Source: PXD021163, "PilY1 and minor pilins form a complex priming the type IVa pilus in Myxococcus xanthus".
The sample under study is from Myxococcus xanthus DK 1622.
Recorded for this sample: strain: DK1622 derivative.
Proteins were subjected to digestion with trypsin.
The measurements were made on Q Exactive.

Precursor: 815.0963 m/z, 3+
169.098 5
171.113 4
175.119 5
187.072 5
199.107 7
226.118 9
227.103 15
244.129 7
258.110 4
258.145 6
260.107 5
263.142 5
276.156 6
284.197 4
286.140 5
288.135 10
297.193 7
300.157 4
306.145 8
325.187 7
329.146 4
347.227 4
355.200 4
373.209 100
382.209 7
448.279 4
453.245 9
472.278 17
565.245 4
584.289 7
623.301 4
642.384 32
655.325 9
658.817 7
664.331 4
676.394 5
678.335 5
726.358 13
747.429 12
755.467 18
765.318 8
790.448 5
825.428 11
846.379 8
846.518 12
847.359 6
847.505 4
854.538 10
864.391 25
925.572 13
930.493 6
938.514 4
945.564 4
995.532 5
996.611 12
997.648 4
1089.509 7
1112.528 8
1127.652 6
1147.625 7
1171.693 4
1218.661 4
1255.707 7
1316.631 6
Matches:
1) GTFMQEAVPAGVGAMAAVLGLVPEK - 0.99
Mods: none | Formula: C109H179N27O32S2 | Monoisotopic mass: 2442.2651 Da | Share of listed intensity explained: 70% | Observed mass: 2442.267 Da | Residues whose order the peaks leave open: G1-F3, M4-Q5, E6-A7, P9-G11, G13-A14, G20-L21, E24-K25
Peaks accounted for: 276.156 (y2); 373.209 (y3); 472.278 (y4); 642.384 (y6); 755.467 (y7); 854.538 (y8); 925.572 (y9); 996.611 (y10); 1127.652 (y11); 1255.707 (y13); 790.448 (y17++); 306.145 (b3); 565.245 (b5); 765.318 (b7); 864.391 (b8); 1089.509 (b11); 1316.631 (b14); 258.145 (y2-H2O); 355.200 (y3-H2O); 995.532 (y21-NH3++); 288.135 (b3-H2O); 846.379 (b8-H2O); 847.359 (b8-NH3); 169.098 (PA internal); 171.113 (AV internal); 199.107 (PE-CO internal); 226.118 (PAG internal); 227.103 (PE internal); 258.110 (QE internal); 260.107 (MQ internal); 284.197 (AVL internal); 300.157 (EAV internal); 325.187 (VPAG internal); 329.146 (QEA internal); 382.209 (PAGVG internal); 453.245 (PAGVGA internal)